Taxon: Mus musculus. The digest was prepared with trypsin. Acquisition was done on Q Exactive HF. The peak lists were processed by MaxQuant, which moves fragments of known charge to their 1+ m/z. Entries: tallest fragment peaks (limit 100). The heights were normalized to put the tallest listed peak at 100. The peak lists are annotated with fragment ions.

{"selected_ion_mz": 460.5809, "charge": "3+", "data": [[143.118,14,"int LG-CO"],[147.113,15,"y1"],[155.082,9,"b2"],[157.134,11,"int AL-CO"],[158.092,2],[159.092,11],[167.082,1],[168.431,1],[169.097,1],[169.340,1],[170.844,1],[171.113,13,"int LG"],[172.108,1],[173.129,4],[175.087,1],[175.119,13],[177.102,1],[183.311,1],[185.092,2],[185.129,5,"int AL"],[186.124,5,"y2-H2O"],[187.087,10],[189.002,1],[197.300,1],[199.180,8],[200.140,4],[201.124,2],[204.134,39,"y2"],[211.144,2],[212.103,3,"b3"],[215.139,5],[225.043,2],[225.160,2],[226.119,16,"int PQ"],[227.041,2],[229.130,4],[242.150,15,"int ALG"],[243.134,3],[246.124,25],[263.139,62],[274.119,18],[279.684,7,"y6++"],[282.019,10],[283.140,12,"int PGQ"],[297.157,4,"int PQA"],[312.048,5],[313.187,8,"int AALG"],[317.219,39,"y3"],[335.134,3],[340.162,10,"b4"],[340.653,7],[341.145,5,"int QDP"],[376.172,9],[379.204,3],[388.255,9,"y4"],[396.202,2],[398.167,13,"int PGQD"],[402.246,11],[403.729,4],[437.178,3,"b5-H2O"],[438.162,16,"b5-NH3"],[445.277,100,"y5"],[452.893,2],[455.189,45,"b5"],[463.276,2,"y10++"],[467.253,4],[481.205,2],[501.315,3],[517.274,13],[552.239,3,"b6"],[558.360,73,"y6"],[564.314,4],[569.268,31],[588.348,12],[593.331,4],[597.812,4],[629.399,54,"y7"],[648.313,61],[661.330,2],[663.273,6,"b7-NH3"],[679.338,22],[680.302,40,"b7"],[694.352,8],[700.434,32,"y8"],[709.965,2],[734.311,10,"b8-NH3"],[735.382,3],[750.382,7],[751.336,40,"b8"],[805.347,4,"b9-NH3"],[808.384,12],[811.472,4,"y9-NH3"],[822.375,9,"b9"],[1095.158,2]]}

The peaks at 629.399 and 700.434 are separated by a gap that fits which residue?
The gap amounts to 71.035; the matching residue is alanine (A) at residue mass 71.037.

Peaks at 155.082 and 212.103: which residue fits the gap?
Gap: 57.021 | Match: glycine (G) | Residue mass: 57.021

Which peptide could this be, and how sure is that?
- GPGQDPQAALGALGK (near certain, 99%)

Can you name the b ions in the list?
b2, b3, b4, b5, b6, b7, b8 and b9.